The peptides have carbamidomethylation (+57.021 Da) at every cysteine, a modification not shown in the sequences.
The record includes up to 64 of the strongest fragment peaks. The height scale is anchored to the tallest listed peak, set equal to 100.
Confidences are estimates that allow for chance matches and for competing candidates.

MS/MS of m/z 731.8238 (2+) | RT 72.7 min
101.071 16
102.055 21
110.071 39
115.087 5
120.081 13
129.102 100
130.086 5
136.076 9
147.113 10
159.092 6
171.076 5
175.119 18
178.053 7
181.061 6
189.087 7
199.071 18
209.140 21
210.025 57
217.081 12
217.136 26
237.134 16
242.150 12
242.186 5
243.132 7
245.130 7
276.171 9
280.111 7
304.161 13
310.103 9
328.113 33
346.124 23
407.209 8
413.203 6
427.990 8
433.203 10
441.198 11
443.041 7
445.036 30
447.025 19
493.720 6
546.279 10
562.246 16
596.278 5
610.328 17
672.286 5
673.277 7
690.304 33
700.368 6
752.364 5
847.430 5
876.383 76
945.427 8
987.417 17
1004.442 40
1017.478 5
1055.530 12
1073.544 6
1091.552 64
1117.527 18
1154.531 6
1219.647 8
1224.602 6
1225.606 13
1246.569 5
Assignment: ESELQWQEEER
Est. probability: 99%
Could also be: none found
Formula: C61H91N17O25
Error: -2.8 ppm
Share of listed intensity explained: 39%
Bonds covered: 9 of 10
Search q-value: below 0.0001
Neutral mass: 1461.633 Da
Order taken from the database: E1-S2
Annotation: 101.071 imm(Q) | 102.055 a1 | 159.092 imm(W) | 175.119 y1 | 189.087 a2 | 199.071 b2-H2O | 217.081 b2 | 304.161 y2 | 328.113 b3-H2O | 346.124 b3 | 433.203 y3 | 441.198 b4-H2O | 493.720 y7-H2O(2+) | 562.246 y4 | 673.277 y5-NH3 | 690.304 y5 | 876.383 y6 | 987.417 y7-NH3 | 1004.442 y7 | 1117.527 y8 | 1246.569 y9

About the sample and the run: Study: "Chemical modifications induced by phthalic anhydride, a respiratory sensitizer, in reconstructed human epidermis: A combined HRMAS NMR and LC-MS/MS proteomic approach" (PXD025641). Sample from Homo sapiens. Experimental condition: material: reconstructed human epidermis. Proteins were cut into peptides with trypsin. What were the spectra measured on? Q Exactive HF.